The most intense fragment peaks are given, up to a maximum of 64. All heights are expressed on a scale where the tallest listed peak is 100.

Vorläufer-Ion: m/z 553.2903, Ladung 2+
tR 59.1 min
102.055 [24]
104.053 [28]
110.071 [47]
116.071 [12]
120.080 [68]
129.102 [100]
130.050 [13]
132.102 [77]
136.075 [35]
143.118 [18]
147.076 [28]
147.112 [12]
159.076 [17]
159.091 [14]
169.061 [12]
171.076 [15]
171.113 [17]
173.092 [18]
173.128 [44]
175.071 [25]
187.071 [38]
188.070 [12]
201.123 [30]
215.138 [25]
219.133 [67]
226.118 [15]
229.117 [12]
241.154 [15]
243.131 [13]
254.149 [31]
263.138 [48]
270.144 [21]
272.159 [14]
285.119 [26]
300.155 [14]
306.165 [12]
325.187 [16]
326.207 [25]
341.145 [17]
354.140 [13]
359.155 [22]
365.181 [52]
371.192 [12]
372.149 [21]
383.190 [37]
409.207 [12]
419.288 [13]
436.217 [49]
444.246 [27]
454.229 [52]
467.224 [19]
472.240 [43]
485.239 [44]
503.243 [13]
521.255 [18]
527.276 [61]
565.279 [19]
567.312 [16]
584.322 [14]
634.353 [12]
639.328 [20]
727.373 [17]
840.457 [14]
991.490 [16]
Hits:
  EGITAIGGTSSI, 99%
Modified residues: none | Elemental formula: C46H80N12O19 | Precursor error: -0.2 ppm | Bond coverage: 7 of 11 | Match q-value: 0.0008 | Source protein: Plastin-1 (Pls1, Q3V0K9)
Fragment ions: 102.055 (a1); 132.102 (y1); 159.076 (a2); 169.061 (b2-18); 187.071 (b2); 201.123 (y2-18); 219.133 (y2); 272.159 (a3); 300.155 (b3); 306.165 (y3); 383.190 (b4-18); 444.246 (a5); 454.229 (b5-18); 472.240 (b5); 503.243 (y6-18); 521.255 (y6); 567.312 (b6-18)

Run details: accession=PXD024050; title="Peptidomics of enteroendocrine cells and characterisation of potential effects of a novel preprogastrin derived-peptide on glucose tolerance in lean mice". The sample analysed here came from Mus musculus. No digest: the peptides were measured without adding a protease. The peptides were measured on Q Exactive.